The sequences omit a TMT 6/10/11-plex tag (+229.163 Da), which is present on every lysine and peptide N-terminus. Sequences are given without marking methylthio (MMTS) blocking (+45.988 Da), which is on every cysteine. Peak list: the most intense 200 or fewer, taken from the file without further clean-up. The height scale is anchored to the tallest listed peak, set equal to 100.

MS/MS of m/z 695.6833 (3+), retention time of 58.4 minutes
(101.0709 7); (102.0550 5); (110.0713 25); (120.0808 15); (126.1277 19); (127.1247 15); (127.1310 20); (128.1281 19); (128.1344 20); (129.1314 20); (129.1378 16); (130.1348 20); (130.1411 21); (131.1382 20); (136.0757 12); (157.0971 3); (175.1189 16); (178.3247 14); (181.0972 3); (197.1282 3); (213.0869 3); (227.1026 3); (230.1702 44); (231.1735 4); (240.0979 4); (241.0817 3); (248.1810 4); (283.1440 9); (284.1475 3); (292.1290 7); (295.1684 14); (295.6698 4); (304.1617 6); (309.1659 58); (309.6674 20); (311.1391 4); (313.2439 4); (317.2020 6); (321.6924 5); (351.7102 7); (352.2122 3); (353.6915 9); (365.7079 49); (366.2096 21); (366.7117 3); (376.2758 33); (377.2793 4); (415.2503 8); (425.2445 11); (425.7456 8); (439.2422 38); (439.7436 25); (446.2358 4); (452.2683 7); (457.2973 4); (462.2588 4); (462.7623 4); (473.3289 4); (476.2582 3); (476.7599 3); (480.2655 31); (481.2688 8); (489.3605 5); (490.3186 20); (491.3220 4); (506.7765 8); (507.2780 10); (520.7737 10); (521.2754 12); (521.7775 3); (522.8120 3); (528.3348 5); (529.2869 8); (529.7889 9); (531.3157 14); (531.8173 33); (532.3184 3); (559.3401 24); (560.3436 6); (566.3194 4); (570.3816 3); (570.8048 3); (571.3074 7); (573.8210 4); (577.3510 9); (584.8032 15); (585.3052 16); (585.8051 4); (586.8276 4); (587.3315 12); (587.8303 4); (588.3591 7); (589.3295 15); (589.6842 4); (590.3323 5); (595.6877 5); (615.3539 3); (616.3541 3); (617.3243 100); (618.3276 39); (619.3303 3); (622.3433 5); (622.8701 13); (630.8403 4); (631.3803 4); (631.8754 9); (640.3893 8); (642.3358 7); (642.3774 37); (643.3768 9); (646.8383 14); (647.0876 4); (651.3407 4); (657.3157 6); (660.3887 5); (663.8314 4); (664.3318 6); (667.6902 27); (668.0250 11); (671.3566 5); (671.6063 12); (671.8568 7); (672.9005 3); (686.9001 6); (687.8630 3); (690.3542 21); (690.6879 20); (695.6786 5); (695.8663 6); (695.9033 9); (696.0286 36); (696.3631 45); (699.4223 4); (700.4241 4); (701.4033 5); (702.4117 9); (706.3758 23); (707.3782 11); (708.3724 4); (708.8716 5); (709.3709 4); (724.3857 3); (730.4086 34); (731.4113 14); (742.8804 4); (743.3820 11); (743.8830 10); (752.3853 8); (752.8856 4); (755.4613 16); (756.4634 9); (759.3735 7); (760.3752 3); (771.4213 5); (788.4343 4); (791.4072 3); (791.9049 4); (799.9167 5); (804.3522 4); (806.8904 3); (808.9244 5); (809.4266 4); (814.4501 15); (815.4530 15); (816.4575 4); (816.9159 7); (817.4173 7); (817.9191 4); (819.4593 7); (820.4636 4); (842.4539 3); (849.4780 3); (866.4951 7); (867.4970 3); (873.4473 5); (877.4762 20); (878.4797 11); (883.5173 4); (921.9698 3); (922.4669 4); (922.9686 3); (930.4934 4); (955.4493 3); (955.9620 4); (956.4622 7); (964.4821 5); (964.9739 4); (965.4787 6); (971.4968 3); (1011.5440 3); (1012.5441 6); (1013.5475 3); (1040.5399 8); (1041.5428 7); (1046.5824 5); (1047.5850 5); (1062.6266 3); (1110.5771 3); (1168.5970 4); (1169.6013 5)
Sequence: SYHIFYQIM(ox)S(ph)NK
Confidence: 99%
PTMs: oxidation on M9 and phosphorylation on S10; Molecular formula: C87[13C]8H144N19[15N]2O27PS; Monoisotopic mass: 2084.0208 Da; Share of listed intensity explained: 54%; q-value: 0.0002; Observed mass: 2084.028 Da; Residues whose order the peaks leave open: none
Labelled peaks:
imm. Q: 101.0709
imm. H: 110.0713
imm. F: 120.0808
reporter ion: 126.1277
reporter ion: 127.1247
reporter ion: 127.1310
reporter ion: 128.1281
reporter ion: 128.1344
reporter ion: 129.1314
reporter ion: 129.1378
reporter ion: 130.1348
reporter ion: 130.1411
reporter ion: 131.1382
imm. Y: 136.0757
whole tag: 230.1702
whole tag 13C: 231.1735
internal-FY-CO: 283.1440
internal-FY-CO 13C: 284.1475
internal-YQ: 292.1290
b3 2+: 309.1659
b3 2+ 13C: 309.6674
internal-FY: 311.1391
b1: 317.2020
y4-H3PO4 2+: 353.6915
b4 2+: 365.7079
b4 2+ 13C: 366.2096
b4 2+ 13C2: 366.7117
y1: 376.2758
y1 13C: 377.2793
b5 2+: 439.2422
b5 2+ 13C: 439.7436
a2: 452.2683
b2-H2O: 462.2588
b2: 480.2655
b2 13C: 481.2688
y2: 490.3186
y2 13C: 491.3220
b6 2+: 520.7737
b6 2+ 13C: 521.2754
b6 2+ 13C2: 521.7775
y3-H3PO4: 559.3401
y3-H3PO4 13C: 560.3436
b7 2+: 584.8032
b7 2+ 13C: 585.3052
b7 2+ 13C2: 585.8051
a3: 589.3295
a3 13C: 590.3323
b3: 617.3243
b3 13C: 618.3276
b3 13C2: 619.3303
y3: 657.3157
parent 3+: 695.6786
a4: 702.4117
y4-H3PO4: 706.3758
y4-H3PO4 13C: 707.3782
b4: 730.4086
b4 13C: 731.4113
y4: 804.3522
y5-H3PO4: 819.4593
y5-H3PO4 13C: 820.4636
a5: 849.4780
b5: 877.4762
b5 13C: 878.4797
a6: 1012.5441
a6 13C: 1013.5475
b6: 1040.5399
b6 13C: 1041.5428
y7-H3PO4: 1110.5771
b7: 1168.5970
b7 13C: 1169.6013

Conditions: The sample analysed here came from Mus musculus. Experimental condition: strain: C57BL/6J; material: quadriceps muscle; extract: TiO2 phosphopeptide enrichment (acetyl-lysine flow-through); sex: male; mixed groups: young, aged, aged + Corylin, pooled reference. The sample was digested using trypsin. Tandem mass spectra were obtained on Orbitrap Fusion Lumos.